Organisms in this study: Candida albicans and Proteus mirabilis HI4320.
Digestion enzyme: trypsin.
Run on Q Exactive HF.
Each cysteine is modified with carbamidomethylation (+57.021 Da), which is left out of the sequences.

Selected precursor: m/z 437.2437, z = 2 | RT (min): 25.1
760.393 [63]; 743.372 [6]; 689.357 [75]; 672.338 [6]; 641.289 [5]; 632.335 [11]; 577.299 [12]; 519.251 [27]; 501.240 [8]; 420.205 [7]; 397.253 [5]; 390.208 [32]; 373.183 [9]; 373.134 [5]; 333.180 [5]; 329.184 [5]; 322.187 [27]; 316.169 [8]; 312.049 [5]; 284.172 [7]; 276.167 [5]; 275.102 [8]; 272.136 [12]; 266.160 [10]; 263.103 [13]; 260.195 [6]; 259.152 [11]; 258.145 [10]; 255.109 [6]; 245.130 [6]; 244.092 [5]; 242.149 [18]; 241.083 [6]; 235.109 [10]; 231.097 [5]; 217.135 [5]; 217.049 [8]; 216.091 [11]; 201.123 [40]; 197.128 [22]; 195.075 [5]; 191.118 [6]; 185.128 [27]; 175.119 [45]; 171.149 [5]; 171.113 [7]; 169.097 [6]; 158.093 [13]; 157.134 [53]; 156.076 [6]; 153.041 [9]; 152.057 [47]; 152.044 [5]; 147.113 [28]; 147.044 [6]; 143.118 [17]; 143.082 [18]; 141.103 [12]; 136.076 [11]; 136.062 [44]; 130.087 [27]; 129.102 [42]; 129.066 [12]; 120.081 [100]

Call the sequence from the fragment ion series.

The neutral mass is 872.473 Da for the 2+ precursor at m/z 437.2437.

From the C-terminus, the y series, with water plus one proton (19.018) as its origin:
y1 175.119: +156.101 = R
y3 390.208: +215.089 = tentatively N + T, or Q + S, order unknown
y4 519.251: +129.043 = E
y5 632.335: +113.084 = L/I
y6 689.357: +57.022 = G
y7 760.393: +71.036 = A
MH+ minus the last y ion: 113.09 = L/I

b series from the N-terminal end, starting value H+ (1.007):
b2 185.128: +184.121 = tentatively A + L/I, order unknown
b3 242.149: +57.021 = G

What the steps support is LAGLE[gap 215.089]R; they leave the rest open. Any L could be I.

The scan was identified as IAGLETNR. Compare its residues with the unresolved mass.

215.089 Da is TN, whose residues add up to 215.091.
Total: 872.472 Da calculated, 872.473 Da from the precursor.

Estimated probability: 99%
Peak identities:
ion	m/z
y1+	175.119
y3+	390.208
y4+	519.251
y5+	632.335
y6+	689.357
y7+	760.393
b2+	185.128
b3+	242.149
y1-NH3+	158.093
y2-NH3+	272.136
y3-NH3+	373.183
y4-H2O+	501.240
y7-NH3+	743.372
a2+	157.134